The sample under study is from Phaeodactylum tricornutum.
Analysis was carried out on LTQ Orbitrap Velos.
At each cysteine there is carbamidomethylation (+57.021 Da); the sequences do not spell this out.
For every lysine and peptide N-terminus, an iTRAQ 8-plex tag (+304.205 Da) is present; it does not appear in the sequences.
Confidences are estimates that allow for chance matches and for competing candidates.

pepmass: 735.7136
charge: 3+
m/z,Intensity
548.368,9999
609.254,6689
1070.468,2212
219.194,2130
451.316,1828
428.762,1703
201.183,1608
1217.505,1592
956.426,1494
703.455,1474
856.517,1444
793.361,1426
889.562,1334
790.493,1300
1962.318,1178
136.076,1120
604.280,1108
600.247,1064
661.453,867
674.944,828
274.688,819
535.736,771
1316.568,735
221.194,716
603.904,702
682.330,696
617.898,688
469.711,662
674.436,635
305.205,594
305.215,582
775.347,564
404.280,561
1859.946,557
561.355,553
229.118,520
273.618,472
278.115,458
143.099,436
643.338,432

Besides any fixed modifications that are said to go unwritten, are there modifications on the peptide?
Yes. The peptide carries the following: oxidation on M8.

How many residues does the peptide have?
14 residues in total.

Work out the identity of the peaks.
* 451.316 = y1
* 548.368 = y2
* 274.688 = y2²⁺
* 661.453 = y3
* 790.493 = y4
* 889.562 = y5
* 793.361 = b5
* 956.426 = b6
* 1070.468 = b7
* 1217.505 = b8
* 1316.568 = b9
* 775.347 = b5-H2O
* 229.118 = internal VE
* 278.115 = internal YN
* 136.076 = Imm-Y
* 305.215 = whole tag

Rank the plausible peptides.
NDDGSYNM(ox)VVEIPK (99%)

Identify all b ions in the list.
b5, b6, b7, b8 and b9.